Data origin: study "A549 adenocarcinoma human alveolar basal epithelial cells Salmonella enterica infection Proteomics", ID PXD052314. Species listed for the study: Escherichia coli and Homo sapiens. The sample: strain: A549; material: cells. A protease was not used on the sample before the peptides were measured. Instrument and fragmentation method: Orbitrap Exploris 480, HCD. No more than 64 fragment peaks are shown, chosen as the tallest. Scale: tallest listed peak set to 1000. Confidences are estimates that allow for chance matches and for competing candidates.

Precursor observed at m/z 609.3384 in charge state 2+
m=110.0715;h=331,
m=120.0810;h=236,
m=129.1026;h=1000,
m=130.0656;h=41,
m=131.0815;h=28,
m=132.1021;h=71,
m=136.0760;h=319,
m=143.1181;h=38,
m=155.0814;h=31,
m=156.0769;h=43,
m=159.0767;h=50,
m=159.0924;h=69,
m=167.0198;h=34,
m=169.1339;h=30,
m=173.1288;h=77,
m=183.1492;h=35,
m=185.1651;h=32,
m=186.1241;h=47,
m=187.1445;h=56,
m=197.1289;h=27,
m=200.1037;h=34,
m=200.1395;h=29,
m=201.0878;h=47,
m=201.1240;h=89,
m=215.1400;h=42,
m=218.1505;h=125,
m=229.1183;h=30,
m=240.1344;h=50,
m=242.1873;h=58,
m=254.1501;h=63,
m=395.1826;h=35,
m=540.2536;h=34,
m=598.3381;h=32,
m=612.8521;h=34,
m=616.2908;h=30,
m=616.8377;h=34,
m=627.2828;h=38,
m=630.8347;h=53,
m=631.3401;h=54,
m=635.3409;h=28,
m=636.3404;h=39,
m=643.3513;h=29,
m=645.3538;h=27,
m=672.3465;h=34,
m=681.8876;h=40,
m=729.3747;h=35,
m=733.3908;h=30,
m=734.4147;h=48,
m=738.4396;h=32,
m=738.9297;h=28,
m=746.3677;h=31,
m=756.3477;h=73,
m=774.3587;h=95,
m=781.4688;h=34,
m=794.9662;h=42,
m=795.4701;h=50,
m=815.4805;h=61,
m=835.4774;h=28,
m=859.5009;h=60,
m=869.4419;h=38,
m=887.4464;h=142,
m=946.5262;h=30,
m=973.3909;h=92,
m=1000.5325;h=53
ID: ASLMHSFILKA, 99%
Modifications: none
Precursor mass error: -1.3 ppm
Share of listed intensity explained: 31%
Species: Homo sapiens
Order not fixed by the main ion series: A1-S2, H5-F7, K10-A11
Annotation:
m/z 110.0715: imm H
m/z 120.0810: imm F
m/z 131.0815: a2
m/z 159.0767: b2
m/z 200.1395: y2-H2O
m/z 201.1240: y2-NH3
m/z 218.1505: y2
m/z 254.1501: b3-H2O
m/z 746.3677: a7
m/z 756.3477: b7-H2O
m/z 774.3587: b7
m/z 815.4805: y7
m/z 869.4419: b8-H2O
m/z 887.4464: b8
m/z 946.5262: y8
m/z 1000.5325: b9